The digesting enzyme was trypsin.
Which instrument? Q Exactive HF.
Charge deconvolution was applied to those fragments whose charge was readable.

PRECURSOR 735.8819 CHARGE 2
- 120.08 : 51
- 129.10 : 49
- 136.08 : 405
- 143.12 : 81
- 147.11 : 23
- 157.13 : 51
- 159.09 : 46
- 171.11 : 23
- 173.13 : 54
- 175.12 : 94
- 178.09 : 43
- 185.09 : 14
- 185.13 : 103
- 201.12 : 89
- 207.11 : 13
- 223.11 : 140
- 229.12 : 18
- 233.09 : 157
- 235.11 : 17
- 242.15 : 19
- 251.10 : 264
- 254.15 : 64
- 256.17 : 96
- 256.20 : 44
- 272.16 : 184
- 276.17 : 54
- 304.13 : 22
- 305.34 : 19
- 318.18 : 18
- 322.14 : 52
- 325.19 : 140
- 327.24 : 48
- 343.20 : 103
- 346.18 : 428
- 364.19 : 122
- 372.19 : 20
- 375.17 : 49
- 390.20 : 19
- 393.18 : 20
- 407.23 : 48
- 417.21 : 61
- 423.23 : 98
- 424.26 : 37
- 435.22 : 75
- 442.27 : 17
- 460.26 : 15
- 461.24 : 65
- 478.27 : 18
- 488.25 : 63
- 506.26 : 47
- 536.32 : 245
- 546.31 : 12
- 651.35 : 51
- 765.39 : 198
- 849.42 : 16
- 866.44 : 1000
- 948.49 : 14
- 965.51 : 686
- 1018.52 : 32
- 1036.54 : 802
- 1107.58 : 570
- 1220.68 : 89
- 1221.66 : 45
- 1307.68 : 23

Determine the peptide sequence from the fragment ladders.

The neutral mass calculated from the precursor m/z 735.8819 and charge 2+ is 1469.749 Da.

From a start of water plus a proton (19.018), the y ions read from the C-terminal end:
y1 175.12: +156.10 = R
y2 276.17: +101.05 = T
y3 423.23: +147.06 = F
y4 536.32: +113.09 = L/I
y5 651.35: +115.03 = D
y6 765.39: +114.04 = N
y7 866.44: +101.05 = T
y8 965.51: +99.07 = V
y9 1036.54: +71.03 = A
y10 1107.58: +71.04 = A
y11 1220.68: +113.10 = L/I
MH+ - last y ion: 250.08 = a gap that may be S + Y (this step gives no order)

Beginning at a proton (1.007), read the b ions from the N-terminus:
b2 251.10: +250.09 = a gap that may be S + Y (this step gives no order)
b3 364.19: +113.09 = L/I
b4 435.22: +71.03 = A
b5 506.26: +71.04 = A

Partial sequence: [250.09]LAAVTNDLFTR. L is written for L/I.

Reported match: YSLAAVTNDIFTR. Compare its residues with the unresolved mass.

The gap of 250.09 is YS, calculated 250.095.
Peptide mass: 1469.751 Da (calculated).

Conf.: confident
Labelled peaks:
- 120.08: immonium F
- 136.08: immonium Y
- 143.12: int AV-28
- 157.13: int LA-28
- 171.11: int AV
- 173.13: int SL-28
- 175.12: y1
- 185.13: int LA
- 201.12: int SL
- 223.11: a2
- 229.12: int DI
- 233.09: b2-18
- 242.15: int AAV
- 251.10: b2
- 254.15: int SLA-18
- 256.17: int LAA
- 272.16: int SLA
- 276.17: y2
- 343.20: int SLAA
- 346.18: b3-18
- 364.19: b3
- 407.23: a4
- 417.21: b4-18
- 423.23: y3
- 435.22: b4
- 478.27: a5
- 488.25: b5-18
- 506.26: b5
- 536.32: y4
- 651.35: y5
- 765.39: y6
- 849.42: y7-17
- 866.44: y7
- 965.51: y8
- 1018.52: y9-18
- 1036.54: y9
- 1107.58: y10
- 1220.68: y11